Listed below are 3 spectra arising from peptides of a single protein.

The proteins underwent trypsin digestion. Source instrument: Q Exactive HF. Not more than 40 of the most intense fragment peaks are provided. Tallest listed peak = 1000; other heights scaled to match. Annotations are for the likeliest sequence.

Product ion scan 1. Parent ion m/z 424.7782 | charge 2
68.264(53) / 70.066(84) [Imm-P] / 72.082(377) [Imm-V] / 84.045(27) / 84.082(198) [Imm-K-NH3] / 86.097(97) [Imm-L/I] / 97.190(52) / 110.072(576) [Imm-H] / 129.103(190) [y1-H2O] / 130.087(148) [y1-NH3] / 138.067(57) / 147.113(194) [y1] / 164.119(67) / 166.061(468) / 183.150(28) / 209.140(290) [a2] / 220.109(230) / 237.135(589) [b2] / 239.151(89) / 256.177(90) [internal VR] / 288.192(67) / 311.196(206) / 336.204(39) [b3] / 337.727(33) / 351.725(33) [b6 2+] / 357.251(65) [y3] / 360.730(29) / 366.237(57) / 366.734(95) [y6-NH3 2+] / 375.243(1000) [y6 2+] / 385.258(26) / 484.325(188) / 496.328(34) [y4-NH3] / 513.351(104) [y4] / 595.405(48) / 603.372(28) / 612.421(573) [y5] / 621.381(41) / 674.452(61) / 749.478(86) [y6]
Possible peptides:
1. VHVRPLK 99%

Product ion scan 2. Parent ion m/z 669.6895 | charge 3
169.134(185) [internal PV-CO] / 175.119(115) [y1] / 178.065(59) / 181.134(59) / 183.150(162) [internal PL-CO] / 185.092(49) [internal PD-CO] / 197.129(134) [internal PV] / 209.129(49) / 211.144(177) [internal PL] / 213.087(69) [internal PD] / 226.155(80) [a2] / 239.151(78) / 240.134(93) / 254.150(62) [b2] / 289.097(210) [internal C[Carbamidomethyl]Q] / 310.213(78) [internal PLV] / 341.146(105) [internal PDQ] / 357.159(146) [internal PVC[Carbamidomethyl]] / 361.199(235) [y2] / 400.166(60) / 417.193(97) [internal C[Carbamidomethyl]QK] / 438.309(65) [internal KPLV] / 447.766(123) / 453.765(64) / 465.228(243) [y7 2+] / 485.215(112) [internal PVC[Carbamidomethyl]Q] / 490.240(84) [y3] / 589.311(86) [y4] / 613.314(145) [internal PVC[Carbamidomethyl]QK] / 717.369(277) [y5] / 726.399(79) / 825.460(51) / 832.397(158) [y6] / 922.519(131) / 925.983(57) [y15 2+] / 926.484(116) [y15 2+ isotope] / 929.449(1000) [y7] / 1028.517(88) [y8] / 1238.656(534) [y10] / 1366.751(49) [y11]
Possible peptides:
1. [Carbamidomethyl]-VPVC[Carbamidomethyl]QKPLVPDQVEWR 85%

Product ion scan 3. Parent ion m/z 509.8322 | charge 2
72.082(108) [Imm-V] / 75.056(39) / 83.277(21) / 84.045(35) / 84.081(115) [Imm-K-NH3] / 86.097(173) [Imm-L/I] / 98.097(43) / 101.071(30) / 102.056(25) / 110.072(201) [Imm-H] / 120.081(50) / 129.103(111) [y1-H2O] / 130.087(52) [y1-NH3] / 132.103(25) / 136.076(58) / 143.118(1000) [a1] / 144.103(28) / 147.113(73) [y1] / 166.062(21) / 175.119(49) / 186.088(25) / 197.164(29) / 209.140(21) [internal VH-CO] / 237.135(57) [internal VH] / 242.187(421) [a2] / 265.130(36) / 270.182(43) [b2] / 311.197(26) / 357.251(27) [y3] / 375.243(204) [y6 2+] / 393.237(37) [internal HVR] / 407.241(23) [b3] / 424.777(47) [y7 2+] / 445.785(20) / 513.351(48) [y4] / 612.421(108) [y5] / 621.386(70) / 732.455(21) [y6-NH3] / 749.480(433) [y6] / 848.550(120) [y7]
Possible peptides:
1. [Carbamidomethyl]-IVHVRPLK 85%

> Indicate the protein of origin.
Vitellogenin A (VgA, A0A1L5LBJ0, Locusta migratoria).

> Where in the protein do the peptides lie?
IVHVRPLK (566-573), VHVRPLK (567-573), VPVCQKPLVPDQVEWR (1281-1296).

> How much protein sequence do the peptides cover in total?
Together they cover 24 out of 1346 residues (2%).